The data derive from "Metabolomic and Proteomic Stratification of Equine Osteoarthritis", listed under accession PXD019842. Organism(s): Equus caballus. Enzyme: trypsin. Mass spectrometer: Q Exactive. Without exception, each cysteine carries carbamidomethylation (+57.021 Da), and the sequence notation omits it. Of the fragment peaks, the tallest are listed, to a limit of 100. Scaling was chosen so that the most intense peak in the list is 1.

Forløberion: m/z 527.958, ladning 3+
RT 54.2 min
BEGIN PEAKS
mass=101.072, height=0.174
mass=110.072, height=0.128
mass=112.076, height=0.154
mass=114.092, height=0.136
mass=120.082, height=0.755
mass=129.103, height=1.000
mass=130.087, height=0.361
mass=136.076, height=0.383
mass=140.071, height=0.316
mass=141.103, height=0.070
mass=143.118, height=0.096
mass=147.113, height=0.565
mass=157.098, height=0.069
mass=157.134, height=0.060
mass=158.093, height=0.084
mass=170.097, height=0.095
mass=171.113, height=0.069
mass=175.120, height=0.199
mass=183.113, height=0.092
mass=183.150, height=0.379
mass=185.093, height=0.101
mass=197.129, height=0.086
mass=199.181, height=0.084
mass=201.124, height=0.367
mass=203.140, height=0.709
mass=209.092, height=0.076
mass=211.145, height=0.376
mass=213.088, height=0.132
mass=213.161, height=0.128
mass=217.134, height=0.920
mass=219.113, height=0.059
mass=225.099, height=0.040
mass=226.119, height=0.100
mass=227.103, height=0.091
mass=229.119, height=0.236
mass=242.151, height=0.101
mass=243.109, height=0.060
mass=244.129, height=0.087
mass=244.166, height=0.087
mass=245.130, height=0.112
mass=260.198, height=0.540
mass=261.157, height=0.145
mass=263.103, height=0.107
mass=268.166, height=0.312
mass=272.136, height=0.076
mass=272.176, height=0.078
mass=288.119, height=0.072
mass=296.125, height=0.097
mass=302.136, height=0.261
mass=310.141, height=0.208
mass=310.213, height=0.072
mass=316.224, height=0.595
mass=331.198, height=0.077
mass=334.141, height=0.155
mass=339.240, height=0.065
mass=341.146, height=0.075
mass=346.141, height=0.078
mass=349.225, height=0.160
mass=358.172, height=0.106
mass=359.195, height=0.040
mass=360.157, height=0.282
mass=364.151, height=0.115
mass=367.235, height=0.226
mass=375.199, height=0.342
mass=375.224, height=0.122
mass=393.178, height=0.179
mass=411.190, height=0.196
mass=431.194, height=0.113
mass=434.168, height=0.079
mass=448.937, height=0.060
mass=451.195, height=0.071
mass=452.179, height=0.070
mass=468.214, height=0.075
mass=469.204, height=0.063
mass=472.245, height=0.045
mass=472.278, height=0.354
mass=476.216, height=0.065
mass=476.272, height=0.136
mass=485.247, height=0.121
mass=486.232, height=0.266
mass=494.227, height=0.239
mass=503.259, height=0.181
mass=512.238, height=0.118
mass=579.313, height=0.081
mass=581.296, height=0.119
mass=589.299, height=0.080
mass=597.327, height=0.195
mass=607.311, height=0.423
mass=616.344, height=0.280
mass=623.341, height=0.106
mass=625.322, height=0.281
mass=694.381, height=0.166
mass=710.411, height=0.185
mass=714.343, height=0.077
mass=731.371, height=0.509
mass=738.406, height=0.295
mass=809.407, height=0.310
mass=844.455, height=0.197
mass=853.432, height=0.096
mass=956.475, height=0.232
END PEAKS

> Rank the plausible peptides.
LPPDTTLLDLQNNK (99%)

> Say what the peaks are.
y1-H2O 129.10, y1 147.11, y6 731.37, b6-H2O 607.31, a2 183.15, b2 211.15, y1-NH3 130.09, y3 375.20, b7 738.41, b6 625.32, y5 616.34, y4-NH3 486.23, internal PPD 310.14, y7 844.46, internal PPDT 411.19, a6 597.33, a7 710.41, y4 503.26, imm. Q 101.07, y2 261.16, y4-H2O 485.25, internal PPDTT 512.24, y3-NH3 358.17, y2-NH3 244.13, y6-NH3 714.34

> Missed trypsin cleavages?
Zero missed sites.

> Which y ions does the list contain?
y1, y2, y3, y4, y5, y6 and y7.